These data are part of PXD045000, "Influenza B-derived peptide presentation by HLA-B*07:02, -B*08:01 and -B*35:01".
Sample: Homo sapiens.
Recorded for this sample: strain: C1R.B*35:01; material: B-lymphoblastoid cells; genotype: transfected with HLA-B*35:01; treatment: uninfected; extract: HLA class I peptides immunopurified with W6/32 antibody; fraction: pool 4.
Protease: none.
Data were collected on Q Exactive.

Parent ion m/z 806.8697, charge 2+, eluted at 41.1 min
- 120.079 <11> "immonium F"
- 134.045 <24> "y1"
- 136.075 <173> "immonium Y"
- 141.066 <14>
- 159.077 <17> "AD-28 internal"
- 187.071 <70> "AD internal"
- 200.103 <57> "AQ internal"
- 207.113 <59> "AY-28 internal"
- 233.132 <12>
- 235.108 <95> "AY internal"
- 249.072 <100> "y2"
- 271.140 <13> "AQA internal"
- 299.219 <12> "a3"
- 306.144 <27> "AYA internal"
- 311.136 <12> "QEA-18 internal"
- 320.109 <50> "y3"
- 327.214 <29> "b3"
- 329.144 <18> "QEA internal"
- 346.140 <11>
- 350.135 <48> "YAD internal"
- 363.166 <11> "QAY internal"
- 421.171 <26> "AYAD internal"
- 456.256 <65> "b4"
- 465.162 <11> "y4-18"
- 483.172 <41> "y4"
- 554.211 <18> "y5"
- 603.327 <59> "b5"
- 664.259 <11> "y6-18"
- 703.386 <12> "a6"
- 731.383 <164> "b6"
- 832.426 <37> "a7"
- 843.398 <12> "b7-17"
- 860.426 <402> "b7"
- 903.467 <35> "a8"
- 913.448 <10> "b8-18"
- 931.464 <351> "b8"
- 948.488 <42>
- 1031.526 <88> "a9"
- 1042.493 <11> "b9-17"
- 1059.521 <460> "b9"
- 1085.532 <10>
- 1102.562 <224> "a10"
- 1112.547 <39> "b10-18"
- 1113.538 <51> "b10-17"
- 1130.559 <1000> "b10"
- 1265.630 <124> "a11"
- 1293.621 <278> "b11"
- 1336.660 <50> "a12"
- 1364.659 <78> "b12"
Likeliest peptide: RAVEFQEAQAYADD (firm, 99%)
PTMs: none | Elemental formula: C69H101N19O26 | Calculated mass: 1611.7165 Da | Backbone bonds with an ion: 11 of 13 | Measured neutral mass: 1611.725 Da | Residues the ladder does not order: R1-V3